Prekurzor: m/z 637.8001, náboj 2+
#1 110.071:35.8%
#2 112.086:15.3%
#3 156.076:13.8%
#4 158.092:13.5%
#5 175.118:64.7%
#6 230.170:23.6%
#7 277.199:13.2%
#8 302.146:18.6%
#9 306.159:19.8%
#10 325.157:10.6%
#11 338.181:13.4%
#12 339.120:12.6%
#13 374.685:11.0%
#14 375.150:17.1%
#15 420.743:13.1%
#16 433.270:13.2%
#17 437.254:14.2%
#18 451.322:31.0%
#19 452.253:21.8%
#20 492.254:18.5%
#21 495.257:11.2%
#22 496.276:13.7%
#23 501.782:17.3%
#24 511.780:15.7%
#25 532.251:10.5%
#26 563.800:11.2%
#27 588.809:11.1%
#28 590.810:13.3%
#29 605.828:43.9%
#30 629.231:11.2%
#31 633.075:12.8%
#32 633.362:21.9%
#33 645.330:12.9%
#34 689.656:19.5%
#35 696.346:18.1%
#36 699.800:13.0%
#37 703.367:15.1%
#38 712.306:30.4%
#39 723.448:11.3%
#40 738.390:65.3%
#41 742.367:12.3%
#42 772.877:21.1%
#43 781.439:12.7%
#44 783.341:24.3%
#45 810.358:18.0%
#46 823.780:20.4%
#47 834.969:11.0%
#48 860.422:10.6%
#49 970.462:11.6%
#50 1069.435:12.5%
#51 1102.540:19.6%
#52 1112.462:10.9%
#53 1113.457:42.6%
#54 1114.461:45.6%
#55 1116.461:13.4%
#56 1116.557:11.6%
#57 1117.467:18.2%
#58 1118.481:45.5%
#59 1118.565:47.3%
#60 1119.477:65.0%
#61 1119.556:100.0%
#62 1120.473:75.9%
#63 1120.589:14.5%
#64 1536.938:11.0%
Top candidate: [+304.2071]-C[+57.0215]SC[+57.0215]APGYR (probable, 90%)
Modified residues: a TMTpro tag on the N-terminus, carbamidomethylation on C1 and carbamidomethylation on C3
Chemical formula: C46[13C]7H84N14[15N]2O16S2
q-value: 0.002
Species: Homo sapiens
Measured neutral mass: 1273.586 Da
Order not fixed by the main ion series: S2-C3, P5-G6
Fragment annotation: 112.086 [immonium R-NH3], 158.092 [y1-NH3], 175.118 [y1], 338.181 [y2], 437.254 [a1], 492.254 [y4], 712.306 [b3], 783.341 [b4], 810.358 [y7]

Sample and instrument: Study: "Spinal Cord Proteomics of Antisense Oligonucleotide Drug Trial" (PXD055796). Sample source (organism): Homo sapiens. Conditions of this sample: run type: fraction series; material: spinal cord tissue; extract: high-pH reversed-phase peptide fraction; fraction: 60. Proteins were subjected to digestion with trypsin. Setup: Orbitrap Astral, HCD.